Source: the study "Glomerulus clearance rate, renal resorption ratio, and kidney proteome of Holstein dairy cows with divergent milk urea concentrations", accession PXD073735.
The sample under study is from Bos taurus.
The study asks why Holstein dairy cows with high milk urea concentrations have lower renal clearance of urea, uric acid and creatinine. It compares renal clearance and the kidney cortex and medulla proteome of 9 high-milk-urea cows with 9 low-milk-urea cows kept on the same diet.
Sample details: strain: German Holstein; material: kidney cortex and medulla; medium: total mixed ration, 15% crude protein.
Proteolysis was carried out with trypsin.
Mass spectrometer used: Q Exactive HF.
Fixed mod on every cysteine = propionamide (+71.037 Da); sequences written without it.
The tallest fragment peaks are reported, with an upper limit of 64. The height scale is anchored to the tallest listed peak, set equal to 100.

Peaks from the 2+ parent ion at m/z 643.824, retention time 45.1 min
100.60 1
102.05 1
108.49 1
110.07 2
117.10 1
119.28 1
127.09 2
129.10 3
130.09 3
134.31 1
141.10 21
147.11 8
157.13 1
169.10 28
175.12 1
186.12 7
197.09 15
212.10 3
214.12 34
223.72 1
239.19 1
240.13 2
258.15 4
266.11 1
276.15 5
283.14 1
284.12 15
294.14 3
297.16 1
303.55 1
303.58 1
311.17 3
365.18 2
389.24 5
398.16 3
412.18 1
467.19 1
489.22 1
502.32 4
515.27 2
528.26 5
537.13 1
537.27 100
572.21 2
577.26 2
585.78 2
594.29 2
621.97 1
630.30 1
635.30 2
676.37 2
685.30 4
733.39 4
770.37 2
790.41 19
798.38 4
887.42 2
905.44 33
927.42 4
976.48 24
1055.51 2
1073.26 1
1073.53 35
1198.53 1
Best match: VNPADGGCLLEK
Estimated confidence: 99%
Intensity explained: 88%
Bonds covered: 11 of 11
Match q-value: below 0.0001
Measured neutral mass: 1285.633 Da
Residues whose order the peaks leave open: none
Identified fragments:
immonium E: 102.05
y1-H2O: 129.10
y1-NH3: 130.09
int. PA-CO: 141.10
y1: 147.11
int. PA: 169.10
a2: 186.12
b2-NH3: 197.09
int. NP: 212.10
b2: 214.12
y2-H2O: 258.15
y2: 276.15
int. NPA: 283.14
int. PAD: 284.12
b3-NH3: 294.14
b3: 311.17
b4-NH3: 365.18
y3: 389.24
int. NPAD: 398.16
y4: 502.32
y10-H2O 2+: 528.26
y10 2+: 537.27
int. PADGGC: 572.21
y11-NH3 2+: 585.78
y11 2+: 594.29
y5: 676.37
y6: 733.39
y7: 790.41
y8-H2O: 887.42
y8: 905.44
y9: 976.48
y10-H2O: 1055.51
y10: 1073.53